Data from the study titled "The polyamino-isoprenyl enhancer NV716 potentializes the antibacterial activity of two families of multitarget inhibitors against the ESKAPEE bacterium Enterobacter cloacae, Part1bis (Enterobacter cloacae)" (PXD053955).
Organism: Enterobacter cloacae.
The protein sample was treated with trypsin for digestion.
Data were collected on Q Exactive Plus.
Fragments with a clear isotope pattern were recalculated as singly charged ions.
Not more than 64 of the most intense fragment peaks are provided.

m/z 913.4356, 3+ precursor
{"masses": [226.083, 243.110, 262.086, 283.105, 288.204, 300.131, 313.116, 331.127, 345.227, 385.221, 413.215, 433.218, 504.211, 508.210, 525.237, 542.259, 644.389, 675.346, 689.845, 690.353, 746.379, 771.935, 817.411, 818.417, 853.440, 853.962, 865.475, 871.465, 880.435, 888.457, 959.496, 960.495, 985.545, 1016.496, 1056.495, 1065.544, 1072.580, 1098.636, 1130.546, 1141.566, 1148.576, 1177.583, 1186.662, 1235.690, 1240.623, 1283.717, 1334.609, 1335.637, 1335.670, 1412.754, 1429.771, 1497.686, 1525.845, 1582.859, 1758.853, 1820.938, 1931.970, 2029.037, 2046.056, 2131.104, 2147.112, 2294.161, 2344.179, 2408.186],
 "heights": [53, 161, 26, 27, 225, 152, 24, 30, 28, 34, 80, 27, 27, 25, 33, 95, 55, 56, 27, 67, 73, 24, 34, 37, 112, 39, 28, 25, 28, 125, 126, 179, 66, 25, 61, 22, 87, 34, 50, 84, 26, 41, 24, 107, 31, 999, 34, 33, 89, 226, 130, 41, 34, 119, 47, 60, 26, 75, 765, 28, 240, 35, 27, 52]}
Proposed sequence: [Carbamyl]-ASENM[Oxidation]TPQDYIGHHLNNLQLDLR (confidence 80%); other (confidence 20%)
Assigned peaks:
* 288.204 = y(2)
* 313.116 = b(3)-H2O
* 331.127 = b(3)
* 385.221 = y(3)-H2O
* 504.211 = PQDY internal
* 771.935 = y(13)²⁺
* 985.545 = y(8)
* 1065.544 = y(18)-NH3²⁺
* 1098.636 = y(9)
* 1235.690 = y(10)
* 1412.754 = y(12)-NH3
* 1429.771 = y(12)
* 1820.938 = y(15)
* 1931.970 = y(16)-NH3
* 2029.037 = y(17)-NH3
* 2046.056 = y(17)
* 2147.112 = y(18)
* 2294.161 = y(19)
* 2344.179 = y(20)-CH4SO
* 2408.186 = y(20)